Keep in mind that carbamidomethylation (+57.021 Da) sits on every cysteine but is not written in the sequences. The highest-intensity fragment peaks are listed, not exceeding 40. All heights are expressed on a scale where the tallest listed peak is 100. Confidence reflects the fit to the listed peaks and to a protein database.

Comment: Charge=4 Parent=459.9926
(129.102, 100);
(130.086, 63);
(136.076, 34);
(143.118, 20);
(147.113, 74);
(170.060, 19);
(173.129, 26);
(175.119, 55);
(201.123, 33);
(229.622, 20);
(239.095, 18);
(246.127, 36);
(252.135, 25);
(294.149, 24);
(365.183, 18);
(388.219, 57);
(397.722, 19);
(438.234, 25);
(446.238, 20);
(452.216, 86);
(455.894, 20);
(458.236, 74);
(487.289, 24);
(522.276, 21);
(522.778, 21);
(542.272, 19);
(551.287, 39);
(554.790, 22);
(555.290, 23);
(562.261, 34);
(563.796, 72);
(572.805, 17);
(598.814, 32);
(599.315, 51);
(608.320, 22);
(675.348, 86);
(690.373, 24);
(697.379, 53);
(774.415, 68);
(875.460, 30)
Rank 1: CIIHLHTPATAAVSAM[+15.9949]K, 99%
Chemical formula: C79H133N23O23S2
Calculated mass: 1835.9386 Da
Error: +1.5 ppm
Explained intensity: 61%
Protein: Beta-adducin (ADD2, P35612)
Organism: Homo sapiens
Neutral mass: 1835.941 Da
Order not fixed by the main ion series: C1-H6, P8-A9
Annotated peaks:
(129.102, 100) "y1-H2O+";
(130.086, 63) "y1-NH3+";
(136.076, 34) "unknown";
(143.118, 20) "unknown";
(147.113, 74) "y1+";
(170.060, 19) "unknown";
(173.129, 26) "unknown";
(175.119, 55) "unknown";
(201.123, 33) "unknown";
(229.622, 20) "unknown";
(239.095, 18) "unknown";
(246.127, 36) "a2+";
(252.135, 25) "unknown";
(294.149, 24) "y2+";
(365.183, 18) "y3+";
(388.219, 57) "y4-CH4SO+";
(397.722, 19) "unknown";
(438.234, 25) "b7++";
(446.238, 20) "unknown";
(452.216, 86) "y4+";
(455.894, 20) "unknown";
(458.236, 74) "unknown";
(487.289, 24) "y5-CH4SO+";
(522.276, 21) "b9++";
(522.778, 21) "b9++ M+1";
(542.272, 19) "unknown";
(551.287, 39) "y5+";
(554.790, 22) "unknown";
(555.290, 23) "unknown";
(562.261, 34) "unknown";
(563.796, 72) "b10-H2O++";
(572.805, 17) "b10++";
(598.814, 32) "unknown";
(599.315, 51) "b11-H2O++";
(608.320, 22) "b11++";
(675.348, 86) "y7-H2O+";
(690.373, 24) "unknown";
(697.379, 53) "unknown";
(774.415, 68) "b6+";
(875.460, 30) "b7+"

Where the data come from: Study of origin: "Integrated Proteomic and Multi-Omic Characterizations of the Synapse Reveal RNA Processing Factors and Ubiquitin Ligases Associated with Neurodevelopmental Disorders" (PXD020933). Species in the dataset: Homo sapiens and Mus musculus. Sample details: strain: hiPSC-derived induced neurons; material: induced neurons; time: 3 weeks; extract: postsynaptic density fraction. The proteins had been digested by trypsin. MS/MS on Q Exactive, fragmentation by HCD.